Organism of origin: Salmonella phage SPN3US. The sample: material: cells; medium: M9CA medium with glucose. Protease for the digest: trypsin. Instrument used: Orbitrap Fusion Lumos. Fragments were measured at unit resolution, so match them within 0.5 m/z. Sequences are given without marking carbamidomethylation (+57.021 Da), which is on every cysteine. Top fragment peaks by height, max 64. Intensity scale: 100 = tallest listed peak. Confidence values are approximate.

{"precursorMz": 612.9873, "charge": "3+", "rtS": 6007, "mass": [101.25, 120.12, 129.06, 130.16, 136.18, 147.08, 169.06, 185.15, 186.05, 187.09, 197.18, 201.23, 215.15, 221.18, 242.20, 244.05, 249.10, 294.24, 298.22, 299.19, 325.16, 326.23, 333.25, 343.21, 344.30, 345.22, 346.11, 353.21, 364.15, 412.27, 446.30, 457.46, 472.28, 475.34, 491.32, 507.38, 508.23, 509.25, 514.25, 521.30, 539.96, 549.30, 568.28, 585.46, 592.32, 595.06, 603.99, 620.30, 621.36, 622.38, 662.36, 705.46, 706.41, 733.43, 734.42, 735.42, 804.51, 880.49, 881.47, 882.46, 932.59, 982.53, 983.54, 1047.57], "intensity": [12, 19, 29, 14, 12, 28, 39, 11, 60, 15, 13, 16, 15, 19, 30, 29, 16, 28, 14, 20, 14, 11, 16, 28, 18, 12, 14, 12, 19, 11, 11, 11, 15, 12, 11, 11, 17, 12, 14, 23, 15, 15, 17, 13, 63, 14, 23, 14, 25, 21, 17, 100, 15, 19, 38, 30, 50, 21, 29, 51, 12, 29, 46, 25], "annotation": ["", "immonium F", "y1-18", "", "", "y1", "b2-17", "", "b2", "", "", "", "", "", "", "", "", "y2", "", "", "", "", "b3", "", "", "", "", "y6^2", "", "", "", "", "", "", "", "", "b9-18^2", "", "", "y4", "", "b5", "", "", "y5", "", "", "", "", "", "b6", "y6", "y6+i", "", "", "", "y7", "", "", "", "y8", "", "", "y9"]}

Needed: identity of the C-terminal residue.
Lysine, symbol K.

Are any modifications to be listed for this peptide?
Nope.

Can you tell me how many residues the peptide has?
Length: 16 residues.

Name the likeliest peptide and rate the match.
  GQFTDLQDQVIANLFK (prob. 99%)

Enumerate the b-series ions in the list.
b2, b3, b5 and b6.